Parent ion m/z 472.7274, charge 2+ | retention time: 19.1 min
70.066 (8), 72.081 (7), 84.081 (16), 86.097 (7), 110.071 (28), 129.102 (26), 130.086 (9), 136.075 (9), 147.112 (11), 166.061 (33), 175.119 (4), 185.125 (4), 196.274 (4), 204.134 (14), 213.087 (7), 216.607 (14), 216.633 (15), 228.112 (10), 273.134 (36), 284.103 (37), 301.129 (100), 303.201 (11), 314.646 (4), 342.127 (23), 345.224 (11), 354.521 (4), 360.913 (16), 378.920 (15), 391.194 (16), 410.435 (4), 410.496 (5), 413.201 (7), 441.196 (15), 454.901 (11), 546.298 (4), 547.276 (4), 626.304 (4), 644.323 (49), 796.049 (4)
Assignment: YHPDEVGK
Posterior probability: 0.99
PTMs: none; Elemental formula: C42H61N11O14; Calculated monoisotopic mass: 943.4399 Da; Precursor mass error: +0.3 ppm; Matched intensity: 64%; Cleavages seen: 6 of 7; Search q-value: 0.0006; Protein: Serrate RNA effector molecule homolog (Srrt, Q99MR6); Stretches of unproven order: D4-E5
Explained peaks: immonium P (70.066), immonium V (72.081), immonium K-NH3 (84.081), immonium H (110.071), y1-H2O (129.102), y1-NH3 (130.086), immonium Y (136.075), y1 (147.112), y2 (204.134), internal PD (213.087), a2 (273.134), b2 (301.129), y3 (303.201), internal PDE (342.127), y7++ (391.194), internal PDEV (441.196), y5 (547.276), y6 (644.323)

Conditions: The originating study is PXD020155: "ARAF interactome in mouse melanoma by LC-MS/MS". The biological source of the sample is Mus musculus. Sample conditions: strain: NRAS-mutated mouse melanoma cells; material: cultured melanoma cells; medium: HAM F-12 with 10% fetal bovine serum; extract: anti-ARAF immunoprecipitation, on-bead tryptic digest. Protein cleavage by trypsin. Instrument and fragmentation method: Q Exactive HF-X, HCD.